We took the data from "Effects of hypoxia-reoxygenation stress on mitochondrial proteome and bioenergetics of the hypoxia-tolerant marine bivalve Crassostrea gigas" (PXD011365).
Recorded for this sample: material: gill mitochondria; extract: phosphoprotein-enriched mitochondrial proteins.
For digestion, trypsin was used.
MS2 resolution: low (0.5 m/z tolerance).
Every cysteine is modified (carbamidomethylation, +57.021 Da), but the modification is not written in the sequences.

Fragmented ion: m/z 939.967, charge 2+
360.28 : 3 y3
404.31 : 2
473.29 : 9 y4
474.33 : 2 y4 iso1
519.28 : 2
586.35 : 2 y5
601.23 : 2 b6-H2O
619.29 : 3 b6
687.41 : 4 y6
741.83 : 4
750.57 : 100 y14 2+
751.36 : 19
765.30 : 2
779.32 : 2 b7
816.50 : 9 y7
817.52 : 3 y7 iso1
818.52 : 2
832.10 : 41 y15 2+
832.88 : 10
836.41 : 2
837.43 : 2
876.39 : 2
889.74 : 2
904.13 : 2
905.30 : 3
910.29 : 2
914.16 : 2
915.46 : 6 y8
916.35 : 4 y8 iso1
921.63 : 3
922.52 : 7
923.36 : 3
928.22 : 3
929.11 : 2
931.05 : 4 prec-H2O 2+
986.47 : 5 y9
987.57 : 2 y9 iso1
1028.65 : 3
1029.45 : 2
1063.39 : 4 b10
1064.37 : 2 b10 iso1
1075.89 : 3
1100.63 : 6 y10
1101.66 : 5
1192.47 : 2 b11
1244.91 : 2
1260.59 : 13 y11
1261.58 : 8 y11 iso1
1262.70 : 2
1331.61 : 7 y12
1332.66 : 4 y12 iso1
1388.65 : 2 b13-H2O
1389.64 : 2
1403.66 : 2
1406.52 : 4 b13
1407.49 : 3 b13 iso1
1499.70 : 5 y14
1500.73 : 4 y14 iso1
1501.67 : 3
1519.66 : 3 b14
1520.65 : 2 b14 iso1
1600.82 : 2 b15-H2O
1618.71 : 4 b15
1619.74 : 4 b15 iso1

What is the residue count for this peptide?
It has 17 residues.

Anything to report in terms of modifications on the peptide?
The answer is no.

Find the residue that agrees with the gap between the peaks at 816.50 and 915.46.
The step is 98.96; valine (V) has residue mass 99.07 and matches it.

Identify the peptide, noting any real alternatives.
{"TDYPAACNAVETILVNK": "firm"}

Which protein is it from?
Delta-1-pyrroline-5-carboxylate synthase (A0A8W8IKS0), residues 610 to 626 (not unique: other genes encoding it, 2).